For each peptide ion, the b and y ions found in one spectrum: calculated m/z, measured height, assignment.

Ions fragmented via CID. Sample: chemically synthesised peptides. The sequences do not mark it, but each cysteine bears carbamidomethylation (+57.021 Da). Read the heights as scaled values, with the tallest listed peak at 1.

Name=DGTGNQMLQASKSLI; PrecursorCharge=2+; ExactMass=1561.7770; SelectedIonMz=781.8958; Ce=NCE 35
peak  peak_mz  I  annotation
1  245.1860  0.017  y2
2  274.1034  0.008  b3
3  331.1248  0.008  b4
4  332.2180  0.028  y3
5  430.2660  0.006  y8^2
6  445.1678  0.015  b5
7  460.3130  0.123  y4
8  547.3450  0.191  y5
9  559.8156  0.012  y10^2
10  573.2263  0.039  b6
11  616.2904  0.071  b12^2
12  618.3821  0.211  y6
13  645.3477  0.030  y12^2
14  659.8065  0.306  b13^2
15  695.8716  0.032  y13^2
16  704.2668  0.054  b7
17  716.3484  1.000  b14^2
18  724.3823  0.102  y14^2
19  746.4407  0.177  y7
20  817.3509  0.088  b8
21  859.5247  0.093  y8
22  945.4095  0.160  b9
23  990.5652  0.083  y9
24  1016.4466  0.160  b10
25  1103.4786  0.162  b11
26  1118.6238  0.035  y10
27  1231.5736  0.140  b12
28  1232.6667  0.101  y11
29  1289.6882  0.016  y12
30  1318.6056  0.090  b13
31  1390.7358  0.001  y13
32  1431.6897  0.011  b14
33  1447.7573  0.001  y14
//

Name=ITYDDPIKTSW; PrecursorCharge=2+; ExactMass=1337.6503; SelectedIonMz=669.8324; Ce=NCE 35
peak  peak_mz  I  annotation
1  205.0972  0.213  y1
2  215.1390  0.103  b2
3  292.1292  0.166  y2
4  366.2080  0.005  y6^2
5  378.2024  0.010  b3
6  393.1768  0.120  y3
7  423.7214  0.014  y7^2
8  473.7477  0.003  b8^2
9  481.2349  0.003  y8^2
10  493.2293  0.174  b4
11  521.2719  0.282  y4
12  524.2715  0.020  b9^2
13  562.7666  0.340  y9^2
14  567.7875  0.567  b10^2
15  608.2562  0.468  b5
16  613.2904  0.122  y10^2
17  634.3559  0.044  y5
18  705.3090  0.026  b6
19  731.4086  0.798  y6
20  818.3931  0.245  b7
21  846.4356  0.329  y7
22  946.4880  0.361  b8
23  961.4625  0.254  y8
24  1047.5356  0.263  b9
25  1124.5259  0.571  y9
26  1134.5677  1.000  b10
27  1225.5735  0.072  y10
//

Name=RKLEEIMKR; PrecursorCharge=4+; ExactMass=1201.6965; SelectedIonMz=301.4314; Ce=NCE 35
peak  peak_mz  I  annotation
1  88.0631  0.005  y1^2
2  95.7393  0.002  b2^3
3  101.7428  0.058  y2^3
4  143.1053  0.116  b2^2
5  152.1106  0.018  y2^2
6  175.1190  1.000  y1
7  176.4482  0.090  b4^3
8  183.1177  0.038  y4^3
9  199.6473  0.173  b3^2
10  217.6308  0.168  y3^2
11  219.4624  0.021  b5^3
12  226.1319  0.065  y5^3
13  257.1571  0.240  b6^3
14  264.1686  0.121  b4^2
15  269.1461  0.129  y6^3
16  274.1729  0.715  y4^2
17  285.2033  0.660  b2
18  303.2139  0.005  y2
19  306.8408  0.099  y7^3
20  328.6899  0.190  b5^2
21  338.6942  0.250  y5^2
22  349.5391  0.254  y8^3
23  385.2320  0.858  b6^2
24  398.2874  0.099  b3
25  403.2155  0.458  y6^2
26  434.2544  0.294  y3
27  450.7522  0.039  b7^2
28  459.7575  0.281  y7^2
29  514.7997  0.006  b8^2
30  523.8050  0.014  y8^2
31  527.3300  0.041  b4
32  547.3384  0.030  y4
33  676.3810  0.009  y5
34  769.4567  0.005  b6
//

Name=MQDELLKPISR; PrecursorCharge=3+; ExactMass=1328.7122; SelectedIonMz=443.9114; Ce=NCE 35
peak  peak_mz  I  annotation
1  131.5791  0.001  y2^2
2  175.1190  0.014  y1
3  188.1212  0.001  y3^2
4  236.6475  0.105  y4^2
5  260.1064  0.118  b2
6  262.1510  0.022  y2
7  300.6950  0.052  y5^2
8  357.2371  0.017  y6^2
9  375.1333  0.047  b3
10  375.2350  0.047  y3
11  472.2878  0.395  y4
12  478.3004  0.149  y8^2
13  504.1759  0.016  b4
14  534.7916  0.001  b9^2
15  578.3076  0.002  b10^2
16  599.8431  1.000  y10^2
17  600.3828  0.810  y5
18  617.2599  0.023  b5
19  713.4669  0.033  y6
20  730.3440  0.052  b6
21  826.5509  0.006  y7
22  858.4390  0.008  b7
23  955.4918  0.001  b8
24  955.5935  0.001  y8
25  1070.6205  0.001  y9
//

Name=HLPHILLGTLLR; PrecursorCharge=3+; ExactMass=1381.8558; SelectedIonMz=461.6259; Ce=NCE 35
peak  peak_mz  I  annotation
1  175.1190  0.015  y1
2  201.1472  0.003  y3^2
3  243.1346  0.132  b4^2
4  251.1503  0.088  b2
5  280.1818  0.002  y5^2
6  288.2030  0.034  y2
7  299.6766  0.701  b5^2
8  336.7238  0.011  y6^2
9  348.2030  0.013  b3
10  356.2187  1.000  b6^2
11  393.2658  0.034  y7^2
12  401.2871  0.038  y3
13  412.7607  0.621  b7^2
14  441.2714  0.132  b8^2
15  449.8078  0.069  y8^2
16  485.2619  0.431  b4
17  491.7953  0.029  b9^2
18  502.3347  0.097  y4
19  518.3373  0.023  y9^2
20  548.3373  0.018  b10^2
21  559.3562  0.713  y5
22  566.8637  0.153  y10^2
23  598.3460  0.099  b5
24  604.8793  0.014  b11^2
25  623.4057  0.051  y11^2
26  672.4403  0.598  y6
27  711.4301  0.055  b6
28  785.5244  0.279  y7
29  824.5141  0.004  b7
30  881.5356  0.002  b8
31  898.6084  0.015  y8
32  982.5833  0.001  b9
33  1095.6674  0.001  b10
//

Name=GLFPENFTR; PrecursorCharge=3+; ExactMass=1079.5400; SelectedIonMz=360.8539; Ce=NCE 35
peak  peak_mz  I  annotation
1  171.1128  0.543  b2
2  175.1190  0.116  y1
3  212.1212  0.023  y3^2
4  269.1426  0.040  y4^2
5  276.1666  0.182  y2
6  318.1812  0.392  b3
7  333.6639  0.011  y5^2
8  382.1903  0.194  y6^2
9  415.2340  0.023  b4
10  423.2350  0.212  y3
11  455.7245  1.000  y7^2
12  512.2665  0.003  y8^2
13  537.2780  0.075  y4
14  544.2766  0.041  b5
15  658.3195  0.026  b6
//

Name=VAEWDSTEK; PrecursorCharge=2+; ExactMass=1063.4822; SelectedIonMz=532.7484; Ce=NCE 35
peak  peak_mz  I  annotation
1  171.1128  0.184  b2
2  276.1554  0.027  y2
3  290.1347  0.002  y5^2
4  300.1554  0.145  b3
5  377.2031  0.067  y3
6  383.1743  0.004  y6^2
7  447.6956  0.164  y7^2
8  464.2351  0.167  y4
9  483.2142  0.050  y8^2
10  486.2347  0.092  b4
11  579.2620  0.315  y5
12  601.2617  0.068  b5
13  688.2937  0.013  b6
14  765.3414  0.643  y6
15  789.3414  0.009  b7
16  894.3840  1.000  y7
17  918.3840  0.031  b8
18  965.4211  0.217  y8
//

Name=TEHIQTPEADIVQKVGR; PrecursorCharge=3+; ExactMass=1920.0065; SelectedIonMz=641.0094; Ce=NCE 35
peak  peak_mz  I  annotation
1  230.1555  0.015  y4^2
2  231.0975  0.015  b2
3  232.1404  0.087  y2
4  294.1848  0.023  y5^2
5  331.2088  0.179  y3
6  343.7190  0.082  y6^2
7  368.1565  0.517  b3
8  400.2610  0.489  y7^2
9  404.2034  0.008  b7^2
10  457.7745  0.076  y8^2
11  459.3038  0.309  y4
12  468.7247  0.029  b8^2
13  481.2405  0.301  b4
14  493.2931  0.269  y9^2
15  504.2433  0.023  b9^2
16  561.7567  0.180  b10^2
17  587.3624  0.526  y5
18  606.3408  0.814  y11^2
19  609.2991  0.317  b5
20  618.2988  0.157  b11^2
21  656.8646  0.668  y12^2
22  667.8329  0.022  b12^2
23  686.4308  0.461  y6
24  710.3468  0.239  b6
25  720.8939  1.000  y13^2
26  731.8622  0.059  b13^2
27  777.4359  0.813  y14^2
28  795.9097  0.022  b14^2
29  799.5148  0.105  y7
30  845.9654  0.575  y15^2
31  873.9547  0.050  b16^2
32  910.4867  0.009  y16^2
33  914.5418  0.079  y8
34  936.4421  0.083  b8
35  985.5789  0.054  y9
36  1007.4792  0.041  b9
37  1114.6215  0.018  y10
38  1122.5062  0.315  b10
39  1211.6743  0.131  y11
40  1235.5902  0.105  b11
41  1312.7219  0.018  y12
42  1334.6587  0.046  b12
43  1440.7805  0.009  y13
44  1462.7173  0.027  b13
//